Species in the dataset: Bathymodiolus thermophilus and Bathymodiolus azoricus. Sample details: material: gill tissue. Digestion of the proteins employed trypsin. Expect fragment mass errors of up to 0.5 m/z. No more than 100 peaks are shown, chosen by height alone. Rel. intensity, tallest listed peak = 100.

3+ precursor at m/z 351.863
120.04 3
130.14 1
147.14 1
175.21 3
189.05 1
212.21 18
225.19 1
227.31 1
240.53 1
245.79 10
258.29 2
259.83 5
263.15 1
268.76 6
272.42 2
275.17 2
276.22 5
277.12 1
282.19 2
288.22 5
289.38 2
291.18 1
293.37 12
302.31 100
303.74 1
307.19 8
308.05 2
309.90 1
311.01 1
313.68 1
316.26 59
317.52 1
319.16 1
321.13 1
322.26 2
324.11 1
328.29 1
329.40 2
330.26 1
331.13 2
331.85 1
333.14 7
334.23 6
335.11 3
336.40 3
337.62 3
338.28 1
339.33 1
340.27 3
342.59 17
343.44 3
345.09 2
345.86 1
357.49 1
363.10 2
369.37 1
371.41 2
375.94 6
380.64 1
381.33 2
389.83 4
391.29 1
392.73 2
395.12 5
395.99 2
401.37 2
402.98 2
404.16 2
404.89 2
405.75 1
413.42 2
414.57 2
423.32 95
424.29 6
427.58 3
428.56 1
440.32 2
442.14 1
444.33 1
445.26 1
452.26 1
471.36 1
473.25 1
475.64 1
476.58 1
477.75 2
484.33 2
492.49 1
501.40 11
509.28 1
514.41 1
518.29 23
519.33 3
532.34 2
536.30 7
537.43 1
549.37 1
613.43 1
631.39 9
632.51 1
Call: VRDFLFEK
Assignment confidence: secure, 99%
Mods: none | Chemical formula: C50H76N12O13 | Calculated mass: 1052.5655 Da | Bonds covered: 4 of 7 | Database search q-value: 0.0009 | Precursor neutral mass: 1052.567 Da
Marked peaks: y2 276.22, y3 423.32, y3++ 212.21, y4 536.30, y4++ 268.76, y5++ 342.59, b4 518.29, b5 631.39, b5++ 316.26, b6++ 389.83, imm F 120.04, y3 13C 424.29, y4 13C 537.43, b5 13C 632.51